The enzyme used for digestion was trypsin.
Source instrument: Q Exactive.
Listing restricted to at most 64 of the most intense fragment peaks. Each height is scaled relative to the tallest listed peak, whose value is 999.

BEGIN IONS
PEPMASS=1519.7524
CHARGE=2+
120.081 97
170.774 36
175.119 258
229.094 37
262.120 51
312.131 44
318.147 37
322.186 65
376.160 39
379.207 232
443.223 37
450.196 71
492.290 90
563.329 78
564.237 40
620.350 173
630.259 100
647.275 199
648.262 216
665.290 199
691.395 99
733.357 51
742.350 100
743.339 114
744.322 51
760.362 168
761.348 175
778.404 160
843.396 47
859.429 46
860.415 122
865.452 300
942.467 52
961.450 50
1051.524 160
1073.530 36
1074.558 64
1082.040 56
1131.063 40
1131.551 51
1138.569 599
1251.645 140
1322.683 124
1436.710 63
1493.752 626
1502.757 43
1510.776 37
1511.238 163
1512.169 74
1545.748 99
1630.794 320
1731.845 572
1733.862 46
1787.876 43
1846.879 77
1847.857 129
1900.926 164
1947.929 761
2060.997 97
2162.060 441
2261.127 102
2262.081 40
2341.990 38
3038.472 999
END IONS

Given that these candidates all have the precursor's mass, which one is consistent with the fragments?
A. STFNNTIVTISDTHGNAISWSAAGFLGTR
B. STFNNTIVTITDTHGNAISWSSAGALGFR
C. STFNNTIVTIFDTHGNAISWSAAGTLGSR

It is B, STFNNTIVTITDTHGNAISWSSAGALGFR.

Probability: 99%
Peaks accounted for:
- prec, 3038.472
- y19, 1947.929
- y15, 1493.752
- y11, 1138.569
- y17, 1731.845
- y21, 2162.060
- y16, 1630.794
- y9, 865.452
- y1, 175.119
- y3, 379.207
- b6-NH3, 648.262
- b6-H2O, 647.275
- b6, 665.290
- b7-NH3, 761.348
- y6, 620.350
- b7-H2O, 760.362
- b18, 1900.926
- prec-NH3^2+, 1511.238
- y10, 1051.524
- y12, 1251.645
- y13, 1322.683
- b8-NH3, 860.415
- b21, 2261.127
- b14, 1545.748
- y7, 691.395
- y20, 2060.997
- imm. F, 120.081
- y4, 492.290
- y5, 563.329
- y18, 1846.879
- b4, 450.196
- y2, 322.186
- b10-NH3, 1074.558
- y14, 1436.710
- b18-NH3^2+, 942.467
- int(FN), 262.120
- b9-NH3, 961.450
- b8-H2O, 859.429
- b17, 1787.876
- b5, 564.237
- b21^2+, 1131.063
- int(FNN), 376.160
- int(NN), 229.094
- prec-H2O^2+, 1510.776
- int(NNTI), 443.223
- b3-H2O, 318.147